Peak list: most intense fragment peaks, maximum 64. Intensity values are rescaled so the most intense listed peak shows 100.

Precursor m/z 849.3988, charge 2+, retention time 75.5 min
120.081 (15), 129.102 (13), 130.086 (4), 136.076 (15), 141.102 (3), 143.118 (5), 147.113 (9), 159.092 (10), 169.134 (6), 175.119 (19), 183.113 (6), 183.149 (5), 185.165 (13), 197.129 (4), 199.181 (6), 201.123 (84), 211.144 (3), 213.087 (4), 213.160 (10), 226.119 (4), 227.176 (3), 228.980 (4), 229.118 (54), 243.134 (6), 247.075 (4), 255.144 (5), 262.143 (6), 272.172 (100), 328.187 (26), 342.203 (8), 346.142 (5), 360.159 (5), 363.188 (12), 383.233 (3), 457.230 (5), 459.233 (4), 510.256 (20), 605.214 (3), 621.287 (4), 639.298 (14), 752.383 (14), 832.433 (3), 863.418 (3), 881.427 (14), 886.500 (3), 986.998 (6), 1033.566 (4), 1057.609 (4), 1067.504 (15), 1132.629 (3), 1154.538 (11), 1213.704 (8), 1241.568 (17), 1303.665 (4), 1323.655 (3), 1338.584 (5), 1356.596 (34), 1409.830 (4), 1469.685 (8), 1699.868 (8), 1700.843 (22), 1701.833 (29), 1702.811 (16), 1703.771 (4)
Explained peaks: y_1 (147.11), y_2 (262.14), y_3 (363.19), y_4 (510.26), y_5 (639.30), y_6 (752.38), y_7 (881.43), y_8 (1067.50), y_9 (1154.54), y_10 (1241.57), y_10++ (621.29), y_11 (1356.60), y_12 (1469.69), b_2 (229.12), b_3 (342.20), b_4 (457.23), y_1-H2O (129.10), y_1-NH3 (130.09), y_7-H2O (863.42), y_11-H2O (1338.58), a_2 (201.12), LI-CO internal (199.18), LI internal (227.18), EL internal (243.13), imm. F (120.08), imm. W (159.09)
What it could be:
1. DLIDSSWELEFTDK, 0.99
Theoretical neutral mass: 1696.7832 Da
Mass error: -0.1 ppm
Bond coverage: 12 of 13
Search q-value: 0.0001

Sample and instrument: Conditions of this sample: organism: Metallosphaera javensis; material: whole cells; treatment: none (host monoculture). Proteins were subjected to digestion with trypsin. Spectra were recorded on Orbitrap Exploris 480 using HCD fragmentation.